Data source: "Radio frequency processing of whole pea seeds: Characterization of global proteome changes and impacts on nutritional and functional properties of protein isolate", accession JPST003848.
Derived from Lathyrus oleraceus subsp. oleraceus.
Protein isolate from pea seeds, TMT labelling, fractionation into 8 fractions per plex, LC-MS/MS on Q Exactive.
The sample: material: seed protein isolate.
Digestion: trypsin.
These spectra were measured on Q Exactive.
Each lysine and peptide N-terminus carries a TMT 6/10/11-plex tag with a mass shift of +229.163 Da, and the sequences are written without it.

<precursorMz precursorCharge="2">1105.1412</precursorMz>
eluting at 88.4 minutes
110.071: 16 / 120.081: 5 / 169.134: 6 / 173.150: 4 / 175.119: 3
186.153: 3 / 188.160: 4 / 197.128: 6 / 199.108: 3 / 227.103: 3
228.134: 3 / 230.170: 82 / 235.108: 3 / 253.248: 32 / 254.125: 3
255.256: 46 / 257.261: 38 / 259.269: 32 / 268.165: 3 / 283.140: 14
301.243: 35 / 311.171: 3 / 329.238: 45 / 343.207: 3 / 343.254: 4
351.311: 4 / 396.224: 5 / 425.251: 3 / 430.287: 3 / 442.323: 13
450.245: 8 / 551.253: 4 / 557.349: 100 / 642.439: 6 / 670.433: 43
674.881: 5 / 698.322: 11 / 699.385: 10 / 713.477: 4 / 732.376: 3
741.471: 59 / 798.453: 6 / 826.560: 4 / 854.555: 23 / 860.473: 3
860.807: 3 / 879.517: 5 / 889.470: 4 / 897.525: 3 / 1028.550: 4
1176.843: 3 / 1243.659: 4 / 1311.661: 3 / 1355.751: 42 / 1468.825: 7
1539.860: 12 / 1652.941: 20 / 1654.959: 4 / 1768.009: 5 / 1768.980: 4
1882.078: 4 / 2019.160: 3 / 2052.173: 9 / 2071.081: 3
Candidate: VLDLAIPVNRPGQLQSFL
Match probability: 0.40
Alternatives: VLDLAIPVNRPGQIQSFL, 0.40
Observed mass: 2208.268 Da
What each peak is, taking the likeliest candidate: 120.08 immonium F, 169.13 int. PV-28, 197.13 int. PV, 230.17 tag ion, 235.11 int. SF, 283.14 int. PGQ, 301.24 a1, 311.17 int. PVN, 329.24 b1, 396.22 int. PGQL, 442.32 b2, 557.35 b3, 642.44 a4, 670.43 b4, 713.48 a5, 741.47 b5, 826.56 a6, 854.56 b6, 889.47 y8, 1028.55 y9-17, 1355.75 y12, 1468.83 y13, 1539.86 y14, 1652.94 y15